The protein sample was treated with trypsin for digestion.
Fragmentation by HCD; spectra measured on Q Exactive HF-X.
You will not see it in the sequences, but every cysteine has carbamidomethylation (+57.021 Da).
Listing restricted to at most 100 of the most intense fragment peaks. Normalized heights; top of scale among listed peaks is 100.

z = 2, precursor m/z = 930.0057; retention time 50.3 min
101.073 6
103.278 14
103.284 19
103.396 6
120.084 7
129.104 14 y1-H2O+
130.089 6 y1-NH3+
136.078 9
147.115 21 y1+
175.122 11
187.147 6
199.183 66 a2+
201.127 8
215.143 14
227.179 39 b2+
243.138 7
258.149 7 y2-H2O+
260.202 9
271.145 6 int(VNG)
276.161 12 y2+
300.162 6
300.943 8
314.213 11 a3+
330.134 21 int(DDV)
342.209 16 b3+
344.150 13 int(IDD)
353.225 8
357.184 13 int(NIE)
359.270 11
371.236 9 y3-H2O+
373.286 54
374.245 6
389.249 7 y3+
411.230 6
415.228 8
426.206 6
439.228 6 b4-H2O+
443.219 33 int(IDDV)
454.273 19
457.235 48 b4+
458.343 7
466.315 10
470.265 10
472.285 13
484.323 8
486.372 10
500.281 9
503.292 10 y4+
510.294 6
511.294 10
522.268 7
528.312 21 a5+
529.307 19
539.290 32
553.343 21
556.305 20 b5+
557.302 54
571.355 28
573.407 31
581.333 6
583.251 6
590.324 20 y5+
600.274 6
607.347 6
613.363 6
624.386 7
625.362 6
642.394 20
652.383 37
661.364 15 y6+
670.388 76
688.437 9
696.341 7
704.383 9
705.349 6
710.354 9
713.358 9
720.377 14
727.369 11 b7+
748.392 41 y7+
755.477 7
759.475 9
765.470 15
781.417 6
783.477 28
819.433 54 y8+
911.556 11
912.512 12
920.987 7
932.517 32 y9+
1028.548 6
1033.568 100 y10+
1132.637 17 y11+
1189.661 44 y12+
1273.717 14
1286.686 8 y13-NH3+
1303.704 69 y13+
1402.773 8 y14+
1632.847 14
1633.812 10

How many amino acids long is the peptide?
Its length is 18 residues.

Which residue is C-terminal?
The residue is lysine (K).

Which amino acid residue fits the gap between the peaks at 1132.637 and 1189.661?
With a residue mass of 57.021, glycine (G) matches the gap of 57.024.

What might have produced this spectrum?
LIDDVNGVTLASASNIEK
Confidence in the match: confident

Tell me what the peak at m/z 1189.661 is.
Peak m/z 1189.661 -> y12+: the last 12 residues (GVTLASASNIEK), charge 1+.

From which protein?
Large ribosomal subunit protein uL18 (rplR, A0A1D2LJI8, Brochothrix thermosphacta), residues 44 to 61.